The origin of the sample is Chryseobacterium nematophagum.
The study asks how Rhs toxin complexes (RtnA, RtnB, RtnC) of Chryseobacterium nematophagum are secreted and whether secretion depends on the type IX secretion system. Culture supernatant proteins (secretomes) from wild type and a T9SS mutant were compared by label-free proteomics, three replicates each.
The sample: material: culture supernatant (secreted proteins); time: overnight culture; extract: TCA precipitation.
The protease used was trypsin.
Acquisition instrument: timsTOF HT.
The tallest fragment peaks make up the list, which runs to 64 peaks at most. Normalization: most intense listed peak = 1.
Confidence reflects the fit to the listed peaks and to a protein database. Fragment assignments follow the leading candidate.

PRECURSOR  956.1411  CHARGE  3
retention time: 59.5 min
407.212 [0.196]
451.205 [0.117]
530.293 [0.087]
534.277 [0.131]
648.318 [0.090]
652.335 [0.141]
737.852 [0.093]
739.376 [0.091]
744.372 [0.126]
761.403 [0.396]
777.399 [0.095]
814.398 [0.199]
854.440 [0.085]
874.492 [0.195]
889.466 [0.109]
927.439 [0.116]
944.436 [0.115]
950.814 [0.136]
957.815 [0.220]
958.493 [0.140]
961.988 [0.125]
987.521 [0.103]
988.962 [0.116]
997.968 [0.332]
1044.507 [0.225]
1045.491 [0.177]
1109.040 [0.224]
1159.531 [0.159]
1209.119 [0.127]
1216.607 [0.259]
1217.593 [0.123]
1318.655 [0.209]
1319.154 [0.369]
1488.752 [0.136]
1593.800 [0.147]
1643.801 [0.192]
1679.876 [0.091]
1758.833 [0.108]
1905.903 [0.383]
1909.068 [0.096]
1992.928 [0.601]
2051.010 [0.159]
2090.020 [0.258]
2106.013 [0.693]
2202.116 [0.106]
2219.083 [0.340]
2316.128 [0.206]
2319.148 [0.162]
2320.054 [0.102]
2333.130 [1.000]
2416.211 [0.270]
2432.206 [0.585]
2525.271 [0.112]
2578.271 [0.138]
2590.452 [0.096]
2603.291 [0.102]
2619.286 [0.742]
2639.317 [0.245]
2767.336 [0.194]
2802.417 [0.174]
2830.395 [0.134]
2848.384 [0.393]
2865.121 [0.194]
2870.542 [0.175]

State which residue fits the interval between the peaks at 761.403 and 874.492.
The step is 113.089; leucine or isoleucine (L/I) has residue mass 113.084 and matches it.

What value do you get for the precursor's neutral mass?
The calculation (m/z − 1.00728) × 3 returns 2865.401 Da.

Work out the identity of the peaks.
2333.130 (y20), 2619.286 (y23-NH3), 2106.013 (y18), 1992.928 (y17), 2432.206 (y21), 761.403 (b7), 1905.903 (y16), 1319.154 (y23++ isotope), 2219.083 (y19), 1216.607 (y21++), 1044.507 (y18-H2O++), 1318.655 (y23++), 2316.128 (y20-NH3), 874.492 (b8), 2767.336 (y24), 1643.801 (y14), 1045.491 (y9), 1159.531 (y10), 652.335 (y6), 534.277 (b5), 744.372 (b7-NH3), 961.988 (b17++), 944.436 (y8), 1758.833 (y15), 648.318 (b6), 854.440 (b15++)

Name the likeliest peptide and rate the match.
VMGFVNILSFDDKQINTEYSALM[+15.9949]SK
Confidence: 0.99
Runners-up: n/a